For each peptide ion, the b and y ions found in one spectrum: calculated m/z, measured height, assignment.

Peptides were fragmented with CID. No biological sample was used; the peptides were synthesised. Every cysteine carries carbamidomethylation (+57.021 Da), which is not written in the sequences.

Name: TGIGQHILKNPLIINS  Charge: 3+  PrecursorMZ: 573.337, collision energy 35
220.093 / 4 = y2
272.160 / 1 = b3
333.177 / 4 = y3
446.261 / 2 = y4
474.785 / 1 = b9 2+
506.314 / 2 = y9 2+
531.806 / 2 = b10 2+
636.875 / 6 = b12 2+
693.417 / 36 = b13 2+
707.383 / 1 = b7
723.925 / 9 = y13 2+
749.959 / 100 = b14 2+
780.467 / 6 = y14 2+
806.980 / 40 = b15 2+
808.978 / 1 = y15 2+
820.468 / 4 = b8

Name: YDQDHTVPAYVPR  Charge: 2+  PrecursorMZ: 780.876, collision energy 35
272.172 / 7 = y2
371.240 / 5 = y3
407.156 / 1 = b3
520.288 / 9 = y9 2+
522.183 / 5 = b4
534.303 / 3 = y4
605.341 / 3 = y5
641.831 / 10 = y11 2+
645.293 / 2 = b11 2+
659.242 / 12 = b5
693.820 / 1 = b12 2+
699.344 / 5 = y12 2+
702.393 / 100 = y6
760.290 / 17 = b6
801.462 / 23 = y7
859.358 / 33 = b7
902.509 / 29 = y8
1027.448 / 2 = b9
1039.568 / 13 = y9
1154.595 / 3 = y10
1190.511 / 5 = b10
1289.580 / 9 = b11
1386.632 / 2 = b12

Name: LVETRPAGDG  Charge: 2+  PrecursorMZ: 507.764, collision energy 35
191.066 / 1 = y2
213.160 / 29 = b2
342.202 / 7 = b3
348.706 / 1 = b6 2+
384.224 / 2 = b7 2+
401.688 / 3 = y8 2+
412.735 / 2 = b8 2+
416.178 / 20 = y5
443.250 / 8 = b4
451.222 / 4 = y9 2+
470.248 / 32 = b9 2+
572.279 / 9 = y6
599.351 / 23 = b5
673.326 / 23 = y7
696.404 / 4 = b6
767.441 / 4 = b7
802.369 / 100 = y8
824.462 / 3 = b8
901.437 / 3 = y9

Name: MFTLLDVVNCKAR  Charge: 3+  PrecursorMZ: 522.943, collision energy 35
279.116 / 11 = b2
324.666 / 2 = y5 2+
374.251 / 1 = y3
380.164 / 3 = b3
423.734 / 6 = y7 2+
481.248 / 6 = y8 2+
537.790 / 12 = y9 2+
594.332 / 15 = y10 2+
644.856 / 100 = y11 2+
718.390 / 34 = y12 2+

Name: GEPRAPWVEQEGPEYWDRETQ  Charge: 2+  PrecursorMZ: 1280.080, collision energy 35
533.268 / 7 = y4
997.437 / 5 = y7
1022.505 / 4 = b9
1092.001 / 3 = b18 2+
1150.564 / 2 = b10
1156.522 / 4 = b19 2+
1187.048 / 100 = y19 2+
1207.046 / 2 = b20 2+
1223.533 / 1 = y9
1251.570 / 2 = y20 2+
1280.554 / 2 = y10
1537.655 / 3 = y12
1562.723 / 4 = b14

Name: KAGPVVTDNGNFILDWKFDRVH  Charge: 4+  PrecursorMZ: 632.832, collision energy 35
200.139 / 1 = b2
227.145 / 3 = b5 2+
276.679 / 7 = b6 2+
327.203 / 6 = b7 2+
337.174 / 3 = y5 2+
354.214 / 1 = b4
368.186 / 1 = y8 3+
384.716 / 6 = b8 2+
401.222 / 4 = y6 2+
405.880 / 4 = y9 3+
411.246 / 4 = y3
441.738 / 9 = b9 2+
443.575 / 4 = y10 3+
453.282 / 41 = b5
470.248 / 9 = b10 2+
492.598 / 12 = y11 3+
494.262 / 44 = y7 2+
526.273 / 15 = y4
527.270 / 18 = b11 2+
530.612 / 10 = y12 3+
549.619 / 9 = y13 3+
551.775 / 15 = y8 2+
552.350 / 74 = b6
587.634 / 18 = y14 3+
600.804 / 24 = b12 2+
608.317 / 50 = y9 2+
619.328 / 15 = b17 3+
625.976 / 7 = y15 3+
653.398 / 34 = b7
657.346 / 7 = b13 2+
659.659 / 63 = y16 3+
664.859 / 100 = y10 2+
668.351 / 4 = b18 3+
673.342 / 13 = y5
692.681 / 10 = y17 3+
706.693 / 7 = b19 3+
713.888 / 7 = b14 2+
725.704 / 4 = y18 3+
738.393 / 82 = y11 2+
758.727 / 6 = b20 3+
768.425 / 18 = b8
771.402 / 16 = b15 2+
777.062 / 12 = y20 3+
791.750 / 13 = b21 3+
795.415 / 43 = y12 2+
801.437 / 22 = y6
823.926 / 60 = y13 2+
864.441 / 7 = b16 2+
880.947 / 44 = y14 2+
882.468 / 19 = b9
938.460 / 43 = y15 2+
939.489 / 15 = b10
987.516 / 4 = y7
988.984 / 37 = y16 2+
1038.519 / 3 = y17 2+
1053.532 / 3 = b11

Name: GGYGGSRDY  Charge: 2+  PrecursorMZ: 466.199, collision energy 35
182.081 / 8 = y1
278.114 / 17 = b3
297.108 / 9 = y2
335.135 / 21 = b4
375.662 / 4 = b8 2+
392.156 / 7 = b5
409.177 / 100 = y7 2+
437.688 / 3 = y8 2+
453.209 / 7 = y3
479.188 / 2 = b6
540.241 / 15 = y4
597.263 / 52 = y5
635.290 / 13 = b7
654.284 / 93 = y6
750.317 / 16 = b8
817.348 / 2 = y7

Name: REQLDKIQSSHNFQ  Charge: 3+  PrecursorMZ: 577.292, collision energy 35
294.145 / 9 = y2
408.188 / 3 = y3
414.210 / 2 = b3
424.188 / 2 = y7 2+
442.253 / 15 = b7 2+
506.283 / 3 = b8 2+
527.294 / 5 = b4
544.778 / 4 = y9 2+
545.247 / 3 = y4
549.799 / 2 = b9 2+
632.279 / 3 = y5
642.321 / 16 = b5
661.844 / 37 = b11 2+
719.311 / 67 = y6
770.416 / 16 = b6
792.400 / 100 = b13 2+
847.369 / 6 = y7
883.500 / 2 = b7
960.453 / 2 = y8

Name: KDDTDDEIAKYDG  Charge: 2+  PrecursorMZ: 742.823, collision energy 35
244.129 / 2 = b2
354.130 / 7 = y3
359.156 / 4 = b3
410.154 / 2 = b7 2+
455.711 / 2 = y8 2+
460.204 / 1 = b4
466.696 / 1 = b8 2+
482.225 / 14 = y4
513.225 / 3 = y9 2+
553.262 / 19 = y5
563.749 / 2 = y10 2+
566.262 / 3 = b10 2+
575.231 / 16 = b5
621.262 / 4 = y11 2+
647.794 / 42 = b11 2+
666.346 / 8 = y6
678.776 / 8 = y12 2+
690.258 / 18 = b6
705.307 / 100 = b12 2+
795.388 / 11 = y7
819.300 / 9 = b7
910.415 / 13 = y8
932.384 / 25 = b8
1003.421 / 37 = b9
1025.442 / 4 = y9
1126.490 / 8 = y10
1131.516 / 30 = b10
1241.517 / 7 = y11
1356.544 / 11 = y12